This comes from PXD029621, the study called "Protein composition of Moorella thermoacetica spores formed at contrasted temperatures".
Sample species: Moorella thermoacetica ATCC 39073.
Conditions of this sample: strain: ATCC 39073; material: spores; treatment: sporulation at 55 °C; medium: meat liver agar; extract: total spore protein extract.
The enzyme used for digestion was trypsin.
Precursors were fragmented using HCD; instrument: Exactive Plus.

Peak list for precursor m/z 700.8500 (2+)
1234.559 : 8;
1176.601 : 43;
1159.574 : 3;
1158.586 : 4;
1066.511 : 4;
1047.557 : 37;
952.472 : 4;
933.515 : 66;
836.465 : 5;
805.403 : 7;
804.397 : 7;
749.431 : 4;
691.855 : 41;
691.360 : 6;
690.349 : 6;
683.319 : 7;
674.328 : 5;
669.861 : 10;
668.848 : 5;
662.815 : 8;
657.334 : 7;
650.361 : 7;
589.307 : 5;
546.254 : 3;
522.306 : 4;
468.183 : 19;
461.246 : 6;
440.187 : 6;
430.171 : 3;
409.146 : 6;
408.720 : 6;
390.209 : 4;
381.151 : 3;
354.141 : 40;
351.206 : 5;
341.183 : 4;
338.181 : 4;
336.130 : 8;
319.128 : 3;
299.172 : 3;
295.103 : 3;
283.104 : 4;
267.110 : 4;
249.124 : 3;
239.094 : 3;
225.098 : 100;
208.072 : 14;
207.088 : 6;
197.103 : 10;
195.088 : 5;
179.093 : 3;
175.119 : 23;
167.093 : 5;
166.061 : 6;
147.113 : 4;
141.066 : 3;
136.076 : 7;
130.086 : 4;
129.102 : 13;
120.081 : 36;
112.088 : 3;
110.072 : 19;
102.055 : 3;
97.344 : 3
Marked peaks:
m/z 175.12: y1 +R
m/z 338.18: y2 +Y
m/z 522.31: y4 +AL
m/z 650.36: y5 +Q
m/z 749.43: y6 +V
m/z 836.47: y7 +S
m/z 933.52: y8 +P
m/z 1047.56: y9 +N
m/z 1176.60: y10 +E
m/z 657.33: y11^2 +H
m/z 225.10: b2 +SH
m/z 354.14: b3 +E
m/z 468.18: b4 +N
m/z 1158.59: y10-18
m/z 1159.57: y10-17
m/z 207.09: b2-18
m/z 336.13: b3-18
m/z 197.10: a2
m/z 440.19: a4
m/z 267.11: internal HE
m/z 299.17: internal VQA
m/z 381.15: internal HEN
m/z 102.06: E immonium
m/z 110.07: H immonium
m/z 112.09: R-17 immonium
m/z 136.08: Y immonium
Plausible peptides:
* SHENPSVQALYR (very strong, 99%)
Precursor error: +0.7 ppm | Share of listed intensity explained: 62% | Bonds covered: 10 of 11 | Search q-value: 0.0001 | Precursor neutral mass: 1399.685 Da | Order not fixed by the main ion series: A9-L10